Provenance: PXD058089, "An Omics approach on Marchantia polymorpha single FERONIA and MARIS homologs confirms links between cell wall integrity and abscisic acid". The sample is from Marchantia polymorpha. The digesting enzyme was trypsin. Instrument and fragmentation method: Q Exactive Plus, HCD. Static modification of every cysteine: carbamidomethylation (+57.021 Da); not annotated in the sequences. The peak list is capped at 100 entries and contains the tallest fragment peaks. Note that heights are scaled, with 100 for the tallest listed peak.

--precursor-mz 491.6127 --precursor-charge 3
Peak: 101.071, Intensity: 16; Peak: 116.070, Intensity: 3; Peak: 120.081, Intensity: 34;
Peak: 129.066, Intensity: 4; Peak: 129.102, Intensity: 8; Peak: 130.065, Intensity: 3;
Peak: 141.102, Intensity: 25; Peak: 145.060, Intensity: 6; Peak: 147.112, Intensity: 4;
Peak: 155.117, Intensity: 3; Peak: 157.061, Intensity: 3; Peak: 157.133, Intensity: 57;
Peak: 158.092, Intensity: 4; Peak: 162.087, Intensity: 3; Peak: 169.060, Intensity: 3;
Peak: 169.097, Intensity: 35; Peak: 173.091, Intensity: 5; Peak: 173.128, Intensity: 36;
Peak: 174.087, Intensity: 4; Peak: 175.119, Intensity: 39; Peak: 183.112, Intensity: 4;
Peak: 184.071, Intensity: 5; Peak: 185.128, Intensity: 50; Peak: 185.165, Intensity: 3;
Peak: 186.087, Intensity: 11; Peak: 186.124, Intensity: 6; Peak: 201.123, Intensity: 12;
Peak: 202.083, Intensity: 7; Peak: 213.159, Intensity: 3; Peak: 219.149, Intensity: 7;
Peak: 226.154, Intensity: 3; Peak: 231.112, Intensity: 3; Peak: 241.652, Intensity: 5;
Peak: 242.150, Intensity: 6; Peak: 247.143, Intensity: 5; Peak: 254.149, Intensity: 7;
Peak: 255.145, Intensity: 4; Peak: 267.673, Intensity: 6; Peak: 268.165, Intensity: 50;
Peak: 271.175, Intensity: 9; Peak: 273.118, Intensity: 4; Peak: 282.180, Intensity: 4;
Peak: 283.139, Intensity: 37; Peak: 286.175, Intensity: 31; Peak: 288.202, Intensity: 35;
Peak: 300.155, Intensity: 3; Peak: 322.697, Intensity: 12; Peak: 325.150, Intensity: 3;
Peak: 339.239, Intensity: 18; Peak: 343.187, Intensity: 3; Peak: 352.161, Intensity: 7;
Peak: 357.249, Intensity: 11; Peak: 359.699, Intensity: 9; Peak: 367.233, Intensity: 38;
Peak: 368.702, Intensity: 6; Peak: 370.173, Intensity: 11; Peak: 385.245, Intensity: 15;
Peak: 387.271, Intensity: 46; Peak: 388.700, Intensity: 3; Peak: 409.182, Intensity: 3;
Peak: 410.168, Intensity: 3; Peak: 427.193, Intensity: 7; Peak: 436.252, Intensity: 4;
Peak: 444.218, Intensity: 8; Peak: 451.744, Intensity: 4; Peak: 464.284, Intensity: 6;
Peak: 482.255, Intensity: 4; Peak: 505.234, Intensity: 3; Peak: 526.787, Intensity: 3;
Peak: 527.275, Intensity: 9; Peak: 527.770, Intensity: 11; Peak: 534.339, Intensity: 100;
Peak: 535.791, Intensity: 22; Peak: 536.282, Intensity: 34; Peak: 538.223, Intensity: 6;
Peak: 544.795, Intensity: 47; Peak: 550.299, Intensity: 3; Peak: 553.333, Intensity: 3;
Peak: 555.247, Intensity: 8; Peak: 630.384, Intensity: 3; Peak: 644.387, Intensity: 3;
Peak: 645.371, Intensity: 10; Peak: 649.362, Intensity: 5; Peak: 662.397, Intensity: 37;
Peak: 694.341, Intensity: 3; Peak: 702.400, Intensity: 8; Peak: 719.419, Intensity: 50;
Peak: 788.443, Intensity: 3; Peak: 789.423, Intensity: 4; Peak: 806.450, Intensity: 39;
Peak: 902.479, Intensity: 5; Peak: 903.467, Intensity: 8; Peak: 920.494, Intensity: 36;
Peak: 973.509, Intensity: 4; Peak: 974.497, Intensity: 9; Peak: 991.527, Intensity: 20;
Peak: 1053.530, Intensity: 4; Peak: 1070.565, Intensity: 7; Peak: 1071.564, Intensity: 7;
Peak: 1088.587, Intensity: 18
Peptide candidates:
* LATVPANSGQFVIR | 0.99
Error: +1.1 ppm
Cleavages seen: 12 of 13
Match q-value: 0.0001
Observed mass: 1471.816 Da
Residues whose order the peaks leave open: L1-A2
Assignments:
  534.339 y4
  157.133 a2
  268.165 b3-H2O
  719.419 y6
  185.128 b2
  544.795 y10++
  387.271 y3
  806.450 y7
  175.119 y1
  367.233 b4-H2O
  662.397 y5
  283.139 PAN internal
  920.494 y8
  173.128 TV-CO internal
  288.202 y2
  169.097 PA internal
  536.282 y10-NH3++
  120.081 immonium F
  286.175 b3
  141.102 PA-CO internal
  535.791 y10-H2O++
  991.527 y9
  1088.587 y10
  101.071 immonium Q
  385.245 b4
  201.123 TV internal
  186.087 AN internal
  357.249 a4
  370.173 PANS internal
  645.371 y5-NH3
  271.175 y2-NH3
  974.497 y9-NH3
  903.467 y8-NH3
  555.247 PANSGQ internal
  1071.564 y10-NH3
  202.083 NS internal
  427.193 PANSG internal
  1070.565 y10-H2O
  219.149 FV-CO internal
  145.060 SG internal
  267.673 y4++
  464.284 b5-H2O
  902.479 y8-H2O
  649.362 b7-H2O
  184.071 NS-H2O internal
  173.091 AT internal
  247.143 FV internal
  789.423 y7-NH3
  174.087 NS-CO internal
  158.092 y1-NH3
  183.112 TV-H2O internal
  273.118 ANS internal
  451.744 y8-H2O++
  553.333 b6
  185.165 VI-CO internal
  213.159 VI internal
  788.443 y7-H2O